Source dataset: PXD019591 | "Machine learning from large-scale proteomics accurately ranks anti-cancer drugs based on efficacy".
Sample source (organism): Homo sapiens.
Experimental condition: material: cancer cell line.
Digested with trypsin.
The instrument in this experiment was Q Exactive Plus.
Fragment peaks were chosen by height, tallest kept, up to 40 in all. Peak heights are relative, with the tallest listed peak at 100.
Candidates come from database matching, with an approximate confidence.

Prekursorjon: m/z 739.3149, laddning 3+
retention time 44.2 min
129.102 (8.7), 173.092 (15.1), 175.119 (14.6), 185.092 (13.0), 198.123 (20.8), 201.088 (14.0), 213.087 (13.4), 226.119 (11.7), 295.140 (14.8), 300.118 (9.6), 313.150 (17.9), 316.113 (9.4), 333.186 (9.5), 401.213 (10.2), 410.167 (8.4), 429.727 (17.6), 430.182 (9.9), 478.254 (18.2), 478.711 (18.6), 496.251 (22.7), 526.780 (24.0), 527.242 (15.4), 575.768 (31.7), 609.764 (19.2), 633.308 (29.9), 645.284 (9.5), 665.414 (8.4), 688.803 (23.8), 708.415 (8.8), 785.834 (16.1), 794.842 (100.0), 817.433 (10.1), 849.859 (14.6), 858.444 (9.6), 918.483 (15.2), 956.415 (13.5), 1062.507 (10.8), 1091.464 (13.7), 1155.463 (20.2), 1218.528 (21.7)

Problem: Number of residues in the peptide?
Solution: Residues: 20.

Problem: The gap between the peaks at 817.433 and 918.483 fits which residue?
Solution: The observed gap, 101.050, agrees with the residue mass of threonine (T), 101.048.

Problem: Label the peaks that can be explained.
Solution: 175.119 (y1) | 333.186 (y3) | 496.251 (y4) | 633.308 (y5) | 817.433 (y7) | 918.483 (y8) | 1218.528 (y10) | 609.764 (y10^2) | 645.284 (y11^2) | 688.803 (y12^2) | 794.842 (y14^2) | 201.088 (b2) | 316.113 (b3) | 785.834 (y14-H2O^2) | 849.859 (y15-H2O^2) | 173.092 (a2) | 185.092 (PS internal) | 198.123 (QP-CO internal) | 213.087 (DP internal) | 226.119 (QP internal) | 295.140 (PSQ-H2O internal) | 300.118 (DPS internal) | 313.150 (PSQ internal)

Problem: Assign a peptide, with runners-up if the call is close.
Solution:
1) AEDPSQPDSAGY[+79.9663]TALHYASR [0.99]

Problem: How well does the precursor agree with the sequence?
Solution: Error in ppm: +0.4 (calculated m/z 739.3146).

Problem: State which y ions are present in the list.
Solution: y1, y3, y4, y5, y7, y8, y10, y11, y12 and y14.

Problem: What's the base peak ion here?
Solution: The peak at m/z 794.842 comes from y14^2, that is, the last 14 residues (PDSAGYTALHYASR), charge 2+.

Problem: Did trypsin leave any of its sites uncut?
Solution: No.